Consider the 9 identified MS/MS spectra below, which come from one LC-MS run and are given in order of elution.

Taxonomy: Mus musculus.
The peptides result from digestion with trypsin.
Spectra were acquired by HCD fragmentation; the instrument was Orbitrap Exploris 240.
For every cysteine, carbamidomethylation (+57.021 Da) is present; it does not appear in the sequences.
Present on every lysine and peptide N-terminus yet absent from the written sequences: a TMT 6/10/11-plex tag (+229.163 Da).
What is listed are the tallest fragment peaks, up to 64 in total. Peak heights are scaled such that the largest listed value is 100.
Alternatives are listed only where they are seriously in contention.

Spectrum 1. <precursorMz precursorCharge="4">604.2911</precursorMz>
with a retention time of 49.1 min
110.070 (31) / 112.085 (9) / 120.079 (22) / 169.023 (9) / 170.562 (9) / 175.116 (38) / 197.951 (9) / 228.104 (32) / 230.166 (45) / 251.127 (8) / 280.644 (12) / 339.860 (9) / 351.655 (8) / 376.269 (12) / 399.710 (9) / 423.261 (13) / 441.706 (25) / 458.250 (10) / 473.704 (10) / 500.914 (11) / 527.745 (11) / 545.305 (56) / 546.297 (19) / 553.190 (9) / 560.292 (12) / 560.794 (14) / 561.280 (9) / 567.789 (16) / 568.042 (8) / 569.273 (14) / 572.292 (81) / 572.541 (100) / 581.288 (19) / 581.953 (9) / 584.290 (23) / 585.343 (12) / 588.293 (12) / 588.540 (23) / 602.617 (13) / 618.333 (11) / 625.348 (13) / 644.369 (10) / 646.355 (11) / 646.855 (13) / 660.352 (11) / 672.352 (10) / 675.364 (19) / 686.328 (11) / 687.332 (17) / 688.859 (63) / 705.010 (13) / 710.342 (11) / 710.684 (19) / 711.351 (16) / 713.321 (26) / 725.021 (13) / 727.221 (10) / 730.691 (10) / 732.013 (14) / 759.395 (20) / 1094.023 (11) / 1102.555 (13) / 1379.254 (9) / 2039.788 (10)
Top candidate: SIDVDRGFLSGPM[+15.9949]GSGM[+15.9949]RDR
Estimated probability: 90%
Also possible: n/a
Precursor error: -13.6 ppm | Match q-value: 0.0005 | Source protein: Myelin expression factor 2 (Myef2, Q8C854)
What each peak is: 688.859 (b11^2) | 545.305 (b3) | 230.166 (whole tag) | 175.116 (y1) | 588.540 (precursor-CH4SO^4 isotope) | 120.079 (imm(F)) | 759.395 (b5) | 560.794 (b8^2 isotope) | 1102.555 (b8-NH3) | 588.293 (precursor-CH4SO^4) | 560.292 (b8^2) | 660.352 (b10^2) | 458.250 (b6^2) | 644.369 (b4) | 112.085 (imm(R-NH3))

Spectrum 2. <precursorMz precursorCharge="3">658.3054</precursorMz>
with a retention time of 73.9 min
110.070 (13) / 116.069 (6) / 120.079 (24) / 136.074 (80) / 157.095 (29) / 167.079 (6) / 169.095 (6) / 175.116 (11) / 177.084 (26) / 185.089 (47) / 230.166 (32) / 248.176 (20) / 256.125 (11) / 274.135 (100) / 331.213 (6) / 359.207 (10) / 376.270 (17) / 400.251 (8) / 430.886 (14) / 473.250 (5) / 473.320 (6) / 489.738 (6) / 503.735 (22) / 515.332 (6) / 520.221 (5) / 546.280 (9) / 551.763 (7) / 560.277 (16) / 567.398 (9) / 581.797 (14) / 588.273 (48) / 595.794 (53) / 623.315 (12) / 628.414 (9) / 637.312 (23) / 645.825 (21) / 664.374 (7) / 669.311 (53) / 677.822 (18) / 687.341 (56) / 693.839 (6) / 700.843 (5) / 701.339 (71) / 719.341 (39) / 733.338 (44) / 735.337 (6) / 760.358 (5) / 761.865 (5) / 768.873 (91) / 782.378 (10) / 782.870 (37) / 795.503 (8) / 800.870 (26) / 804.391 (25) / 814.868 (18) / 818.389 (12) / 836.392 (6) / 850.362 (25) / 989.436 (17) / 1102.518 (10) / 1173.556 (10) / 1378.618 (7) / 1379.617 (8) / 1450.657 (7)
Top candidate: ENDFDRLAM[+15.9949]QYAPSA
Estimated probability: 99%
Also possible: n/a
Precursor error: -12.9 ppm | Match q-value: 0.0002 | Source protein: Coatomer subunit epsilon (Cope, O89079)
What each peak is: 274.135 (y3) | 136.074 (imm(Y)) | 669.311 (b9^2) | 595.794 (b8^2) | 588.273 (b3) | 185.089 (internal PS) | 733.338 (b10^2) | 230.166 (whole tag) | 157.095 (internal PS-CO) | 177.084 (y2) | 850.362 (b5) | 120.079 (imm(F)) | 503.735 (b6^2) | 814.868 (b11^2) | 989.436 (b6-NH3) | 560.277 (b7^2) | 256.125 (y3-H2O) | 359.207 (b1) | 1173.556 (b8-NH3) | 1102.518 (b7-NH3) | 551.763 (b7-NH3^2) | 735.337 (b4) | 331.213 (a1) | 167.079 (internal PS-H2O) | 169.095 (internal AP) | 473.250 (b2)

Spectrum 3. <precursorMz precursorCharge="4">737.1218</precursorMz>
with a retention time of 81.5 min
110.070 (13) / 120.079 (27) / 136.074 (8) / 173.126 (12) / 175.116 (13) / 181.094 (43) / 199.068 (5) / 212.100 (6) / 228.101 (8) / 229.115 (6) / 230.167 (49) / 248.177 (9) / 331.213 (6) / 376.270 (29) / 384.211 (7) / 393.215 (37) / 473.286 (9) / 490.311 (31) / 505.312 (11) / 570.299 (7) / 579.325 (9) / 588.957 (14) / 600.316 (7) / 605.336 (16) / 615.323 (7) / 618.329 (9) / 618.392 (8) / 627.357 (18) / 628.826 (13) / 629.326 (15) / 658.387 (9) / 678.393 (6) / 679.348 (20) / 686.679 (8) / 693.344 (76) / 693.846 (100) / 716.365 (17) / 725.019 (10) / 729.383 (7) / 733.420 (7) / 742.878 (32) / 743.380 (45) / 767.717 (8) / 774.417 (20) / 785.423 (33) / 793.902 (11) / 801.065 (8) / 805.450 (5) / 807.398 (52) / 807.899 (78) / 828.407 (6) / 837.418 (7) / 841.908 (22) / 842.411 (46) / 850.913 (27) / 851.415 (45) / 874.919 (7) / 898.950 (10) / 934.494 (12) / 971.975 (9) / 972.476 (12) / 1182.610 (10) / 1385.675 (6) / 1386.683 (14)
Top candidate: TFTVSSTLDFRVDRSDDGVAVICR
Estimated probability: 90%
Also possible: n/a
Precursor error: -11.4 ppm | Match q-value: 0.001 | Source protein: Cell adhesion molecule 2 (Cadm2, Q8BLQ9)
What each peak is: 230.167 (whole tag) | 120.079 (imm(F)) | 774.417 (y7) | 588.957 (y15^3) | 175.116 (y1) | 618.329 (y5) | 579.325 (b3) | 331.213 (b1) | 678.393 (b4)

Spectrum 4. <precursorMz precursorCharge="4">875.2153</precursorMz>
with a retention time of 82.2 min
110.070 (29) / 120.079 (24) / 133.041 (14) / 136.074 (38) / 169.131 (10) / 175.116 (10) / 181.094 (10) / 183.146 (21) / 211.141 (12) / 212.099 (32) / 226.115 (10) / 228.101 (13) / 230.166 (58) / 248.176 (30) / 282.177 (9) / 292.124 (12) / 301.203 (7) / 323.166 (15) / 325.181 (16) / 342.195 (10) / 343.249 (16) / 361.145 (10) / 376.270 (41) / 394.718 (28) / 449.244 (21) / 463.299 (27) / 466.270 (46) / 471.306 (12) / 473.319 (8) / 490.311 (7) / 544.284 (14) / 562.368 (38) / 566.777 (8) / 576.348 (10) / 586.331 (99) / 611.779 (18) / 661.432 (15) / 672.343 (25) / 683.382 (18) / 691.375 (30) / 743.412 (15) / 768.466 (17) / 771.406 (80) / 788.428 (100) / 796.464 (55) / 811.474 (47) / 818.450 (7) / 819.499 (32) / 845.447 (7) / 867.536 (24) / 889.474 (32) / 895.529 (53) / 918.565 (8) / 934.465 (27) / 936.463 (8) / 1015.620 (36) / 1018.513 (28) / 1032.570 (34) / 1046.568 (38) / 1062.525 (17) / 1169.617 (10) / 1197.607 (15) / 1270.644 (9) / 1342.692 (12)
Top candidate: LQDPLVPIAAPTM[+15.9949]PPSGPQPNLETPPQPPPR
Estimated probability: 90%
Also possible: n/a
Precursor error: -7.7 ppm | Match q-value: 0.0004 | Source protein: Synaptojanin-1 (Synj1, Q8CHC4)
What each peak is: 788.428 (y7) | 586.331 (b3) | 771.406 (y7-NH3) | 230.166 (whole tag) | 796.464 (b5) | 895.529 (b6) | 466.270 (y4) | 889.474 (y8) | 212.099 (internal PN) | 691.375 (y6) | 394.718 (y7^2) | 1018.513 (y9) | 867.536 (a6) | 183.146 (internal PL-CO) | 449.244 (y4-NH3) | 683.382 (b4) | 768.466 (a5) | 343.249 (b1) | 325.181 (internal PNL) | 323.166 (internal PQP) | 471.306 (b2) | 1342.692 (y12) | 211.141 (internal PL) | 226.115 (internal PQ) | 175.116 (y1) | 282.177 (internal PIA)

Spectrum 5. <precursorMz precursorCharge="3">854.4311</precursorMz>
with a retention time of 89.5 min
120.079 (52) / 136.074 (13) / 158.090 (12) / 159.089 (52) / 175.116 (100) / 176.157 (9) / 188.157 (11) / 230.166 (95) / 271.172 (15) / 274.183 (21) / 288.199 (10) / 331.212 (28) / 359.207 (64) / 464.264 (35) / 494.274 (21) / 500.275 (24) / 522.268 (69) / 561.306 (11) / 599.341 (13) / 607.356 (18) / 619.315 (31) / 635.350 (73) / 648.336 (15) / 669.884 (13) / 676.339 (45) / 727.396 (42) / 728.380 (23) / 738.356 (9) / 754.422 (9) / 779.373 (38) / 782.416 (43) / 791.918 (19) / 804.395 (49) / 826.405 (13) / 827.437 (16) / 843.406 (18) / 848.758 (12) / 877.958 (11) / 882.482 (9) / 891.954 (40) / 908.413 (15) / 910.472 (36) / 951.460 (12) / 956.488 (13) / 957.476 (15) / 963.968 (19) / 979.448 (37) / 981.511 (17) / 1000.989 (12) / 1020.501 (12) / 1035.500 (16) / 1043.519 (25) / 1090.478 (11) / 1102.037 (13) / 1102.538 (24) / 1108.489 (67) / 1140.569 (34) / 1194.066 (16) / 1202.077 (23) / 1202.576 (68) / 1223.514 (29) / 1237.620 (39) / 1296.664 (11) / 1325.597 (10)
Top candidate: EYLFQAKDEAEMSSWLR
Estimated probability: 99%
Also possible: n/a
Precursor error: -12.6 ppm | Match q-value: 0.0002 | Source protein: Spectrin beta chain (Sptbn2, Q68FG2)
What each peak is: 175.116 (y1) | 230.166 (whole tag) | 635.350 (b3) | 522.268 (b2) | 1108.489 (y9) | 359.207 (b1) | 159.089 (imm(W)) | 120.079 (imm(F)) | 782.416 (b4) | 727.396 (b8^2) | 891.954 (b11^2) | 779.373 (y6) | 979.448 (y8) | 910.472 (b5) | 1223.514 (y10) | 331.212 (a1) | 1102.538 (y16^2 isotope) | 494.274 (a2) | 791.918 (b9^2) | 963.968 (y14^2) | 607.356 (a3) | 981.511 (b6) | 827.437 (b10^2) | 1035.500 (b14-H2O^2) | 957.476 (b12^2) | 271.172 (y2-NH3) | 908.413 (y7) | 648.336 (y5) | 136.074 (imm(Y)) | 826.405 (y12^2) | 669.884 (b7^2) | 1102.037 (y16^2) | 158.090 (y1-NH3) | 1000.989 (b13^2) | 848.758 (precursor-NH3^3) | 1020.501 (y15^2) | 561.306 (y4) | 1090.478 (y9-H2O) | 288.199 (y2) | 882.482 (a5) | 754.422 (a4)

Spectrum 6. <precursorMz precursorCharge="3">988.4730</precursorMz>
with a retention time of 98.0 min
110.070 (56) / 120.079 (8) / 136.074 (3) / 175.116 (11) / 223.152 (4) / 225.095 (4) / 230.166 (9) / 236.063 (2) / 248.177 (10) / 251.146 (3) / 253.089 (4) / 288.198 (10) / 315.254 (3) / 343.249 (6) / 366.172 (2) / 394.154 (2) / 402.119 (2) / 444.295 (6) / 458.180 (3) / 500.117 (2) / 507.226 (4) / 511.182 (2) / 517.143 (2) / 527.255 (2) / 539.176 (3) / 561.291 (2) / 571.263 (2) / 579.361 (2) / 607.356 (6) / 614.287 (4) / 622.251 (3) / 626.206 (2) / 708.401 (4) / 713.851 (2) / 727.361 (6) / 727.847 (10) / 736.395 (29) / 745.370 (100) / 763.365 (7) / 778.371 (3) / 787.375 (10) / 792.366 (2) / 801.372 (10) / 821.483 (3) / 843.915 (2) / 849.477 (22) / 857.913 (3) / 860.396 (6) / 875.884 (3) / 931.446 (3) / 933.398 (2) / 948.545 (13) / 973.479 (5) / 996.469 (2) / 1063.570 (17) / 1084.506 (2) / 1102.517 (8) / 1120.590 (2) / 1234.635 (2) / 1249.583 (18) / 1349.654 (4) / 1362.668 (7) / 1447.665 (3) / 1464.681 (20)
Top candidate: LTYEIVDGNDDHLFEIDPSSGEIR
Estimated probability: 99%
Also possible: n/a
Precursor error: -14.4 ppm | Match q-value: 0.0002 | Source protein: Protocadherin 17 (Pcdh17, Q5HZI5)
What each peak is: 745.370 (y7) | 110.070 (imm(H)) | 736.395 (b4) | 849.477 (b5) | 1464.681 (b11) | 1249.583 (y11) | 1063.570 (b7) | 948.545 (b6) | 175.116 (y1) | 288.198 (y2) | 801.372 (b12^2) | 230.166 (whole tag) | 120.079 (imm(F)) | 1102.517 (y10) | 1362.668 (y12) | 607.356 (b3) | 343.249 (b1) | 727.361 (y7-H2O) | 444.295 (b2) | 860.396 (y8) | 973.479 (y9) | 1349.654 (b10) | 223.152 (internal HL-CO) | 225.095 (internal DH-CO) | 708.401 (a4) | 253.089 (internal DH) | 315.254 (a1) | 458.180 (internal PSSGE) | 251.146 (internal HL) | 136.074 (imm(Y)) | 857.913 (b13^2) | 1447.665 (b11-NH3) | 931.446 (b14^2) | 821.483 (a5) | 1120.590 (b8) | 394.154 (internal TYE) | 402.119 (internal DGND) | 1234.635 (b9) | 561.291 (y5) | 527.255 (internal HLFE) | 571.263 (internal PSSGEI) | 366.172 (internal DHL) | 579.361 (a3) | 792.366 (b12-H2O^2) | 1084.506 (y10-H2O)

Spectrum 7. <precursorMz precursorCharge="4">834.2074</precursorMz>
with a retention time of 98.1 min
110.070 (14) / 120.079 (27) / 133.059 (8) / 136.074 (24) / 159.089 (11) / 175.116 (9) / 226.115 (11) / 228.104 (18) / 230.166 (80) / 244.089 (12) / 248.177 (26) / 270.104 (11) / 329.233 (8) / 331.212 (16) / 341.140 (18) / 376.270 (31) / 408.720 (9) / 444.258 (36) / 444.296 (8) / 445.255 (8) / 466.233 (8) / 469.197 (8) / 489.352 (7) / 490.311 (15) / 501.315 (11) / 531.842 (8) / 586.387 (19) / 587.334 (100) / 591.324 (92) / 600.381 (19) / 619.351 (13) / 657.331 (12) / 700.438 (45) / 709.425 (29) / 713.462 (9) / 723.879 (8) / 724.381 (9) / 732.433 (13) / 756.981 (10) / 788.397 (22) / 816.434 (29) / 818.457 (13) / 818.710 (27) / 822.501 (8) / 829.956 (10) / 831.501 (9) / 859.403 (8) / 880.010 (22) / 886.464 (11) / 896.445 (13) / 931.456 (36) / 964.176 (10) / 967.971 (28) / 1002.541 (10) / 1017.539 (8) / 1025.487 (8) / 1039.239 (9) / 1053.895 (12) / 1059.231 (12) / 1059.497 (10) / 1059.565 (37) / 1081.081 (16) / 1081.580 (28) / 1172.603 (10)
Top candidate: TIGVITKLDLMDEGTDARDVLENK
Estimated probability: 99%
Also possible: n/a
Precursor error: -13.9 ppm | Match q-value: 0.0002
What each peak is: 587.334 (y8^2) | 230.166 (whole tag) | 700.438 (b9^2) | 376.270 (y1) | 967.971 (y15^2) | 1081.580 (b16^2 isotope) | 880.010 (b12^2) | 788.397 (y12^2) | 600.381 (b4) | 586.387 (b7^2) | 1081.081 (b16^2) | 331.212 (b1) | 490.311 (y2) | 619.351 (y3) | 732.433 (y4) | 501.315 (b3) | 756.981 (b10^2) | 964.176 (y22^3) | 829.956 (precursor-NH3^4) | 831.501 (y5) | 724.381 (y11^2 isotope) | 713.462 (b5) | 444.296 (b2) | 1025.487 (y16^2) | 723.879 (y11^2) | 822.501 (b11^2)

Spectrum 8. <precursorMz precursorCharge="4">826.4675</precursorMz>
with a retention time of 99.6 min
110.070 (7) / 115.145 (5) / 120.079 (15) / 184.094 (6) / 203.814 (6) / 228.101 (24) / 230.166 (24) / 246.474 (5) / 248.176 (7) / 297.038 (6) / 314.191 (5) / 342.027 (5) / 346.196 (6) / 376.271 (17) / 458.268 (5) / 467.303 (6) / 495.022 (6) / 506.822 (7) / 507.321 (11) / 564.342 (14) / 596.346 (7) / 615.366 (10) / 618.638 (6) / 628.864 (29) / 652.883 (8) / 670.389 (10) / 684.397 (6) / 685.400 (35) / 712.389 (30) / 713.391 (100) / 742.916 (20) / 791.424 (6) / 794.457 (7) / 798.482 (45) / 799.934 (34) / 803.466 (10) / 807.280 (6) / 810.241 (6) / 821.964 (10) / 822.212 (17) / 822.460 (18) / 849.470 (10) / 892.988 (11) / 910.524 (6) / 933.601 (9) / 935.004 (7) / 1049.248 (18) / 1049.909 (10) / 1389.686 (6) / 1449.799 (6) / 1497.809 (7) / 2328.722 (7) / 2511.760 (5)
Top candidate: ANKLQNELDNVSTLLEEAEKK
Estimated probability: 99%
Also possible: n/a
Precursor error: -15.0 ppm | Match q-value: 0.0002 | Source protein: Myosin-10 (Myh10, Q61879)
What each peak is: 685.400 (b8^2) | 799.934 (b10^2) | 628.864 (b7^2) | 230.166 (whole tag) | 742.916 (b9^2) | 822.460 (precursor-NH3^4 isotope) | 376.271 (y1) | 822.212 (precursor-NH3^4) | 564.342 (b6^2) | 507.321 (b5^2) | 892.988 (b12^2) | 849.470 (b11^2) | 803.466 (y10^2) | 821.964 (precursor-H2O^4) | 933.601 (y4) | 652.883 (y7^2) | 794.457 (y10-H2O^2) | 935.004 (b13-NH3^2) | 596.346 (y6^2) | 791.424 (b10-NH3^2) | 467.303 (y4^2)

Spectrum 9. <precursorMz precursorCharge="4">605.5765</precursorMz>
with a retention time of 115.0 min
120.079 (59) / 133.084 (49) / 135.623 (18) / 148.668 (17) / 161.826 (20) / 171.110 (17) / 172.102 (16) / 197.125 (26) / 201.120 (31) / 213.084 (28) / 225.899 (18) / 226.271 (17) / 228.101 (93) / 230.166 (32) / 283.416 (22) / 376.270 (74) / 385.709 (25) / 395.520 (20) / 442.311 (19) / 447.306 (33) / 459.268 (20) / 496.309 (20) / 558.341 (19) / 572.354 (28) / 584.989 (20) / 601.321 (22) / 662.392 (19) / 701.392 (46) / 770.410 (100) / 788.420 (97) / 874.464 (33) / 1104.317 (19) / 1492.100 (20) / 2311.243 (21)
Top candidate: GTALESLIMDITAPDSQAK
Estimated probability: 90%
Also possible: n/a
Precursor error: -12.9 ppm | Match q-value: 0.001 | Source protein: Microtubule-actin cross-linking factor 1, isoforms 1/2/3/4 (Macf1, Q9QXZ0)
What each peak is: 770.410 (b6-H2O) | 788.420 (b6) | 376.270 (y1) | 701.392 (b5) | 874.464 (y6) | 447.306 (y2) | 230.166 (whole tag) | 201.120 (internal SL) | 572.354 (b4) | 213.084 (internal PD) | 601.321 (precursor-NH3^4) | 459.268 (b3) | 558.341 (y3-NH3) | 662.392 (y4)